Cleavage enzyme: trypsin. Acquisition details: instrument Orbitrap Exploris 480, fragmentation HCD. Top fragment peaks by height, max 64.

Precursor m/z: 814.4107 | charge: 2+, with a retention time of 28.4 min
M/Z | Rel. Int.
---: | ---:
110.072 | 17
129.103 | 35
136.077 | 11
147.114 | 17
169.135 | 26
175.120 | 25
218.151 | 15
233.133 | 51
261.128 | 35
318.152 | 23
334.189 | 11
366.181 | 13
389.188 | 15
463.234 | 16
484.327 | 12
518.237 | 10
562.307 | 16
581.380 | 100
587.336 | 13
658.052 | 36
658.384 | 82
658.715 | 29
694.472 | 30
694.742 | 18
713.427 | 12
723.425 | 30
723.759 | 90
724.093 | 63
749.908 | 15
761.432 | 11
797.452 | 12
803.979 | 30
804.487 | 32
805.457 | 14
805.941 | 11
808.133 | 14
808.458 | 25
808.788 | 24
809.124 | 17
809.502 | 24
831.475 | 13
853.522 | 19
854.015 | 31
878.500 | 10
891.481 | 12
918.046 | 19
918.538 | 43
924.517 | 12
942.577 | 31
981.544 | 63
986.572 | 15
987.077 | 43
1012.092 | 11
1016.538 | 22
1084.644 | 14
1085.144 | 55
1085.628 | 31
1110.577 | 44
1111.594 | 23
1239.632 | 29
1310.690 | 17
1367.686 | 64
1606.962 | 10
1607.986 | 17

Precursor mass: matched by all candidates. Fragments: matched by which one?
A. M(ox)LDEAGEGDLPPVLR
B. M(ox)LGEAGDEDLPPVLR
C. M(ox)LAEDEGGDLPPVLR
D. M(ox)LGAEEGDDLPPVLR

The answer is D, M(ox)LGAEEGDDLPPVLR.

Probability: 0.99
Ions assigned: {"175.120": "y1", "233.133": "a2", "261.128": "b2", "318.152": "b3", "389.188": "b4", "484.327": "y4", "518.237": "b5", "581.380": "y5", "694.472": "y6", "809.502": "y7", "924.517": "y8", "981.544": "y9", "1110.577": "y10", "1239.632": "y11", "1310.690": "y12", "1367.686": "y13"}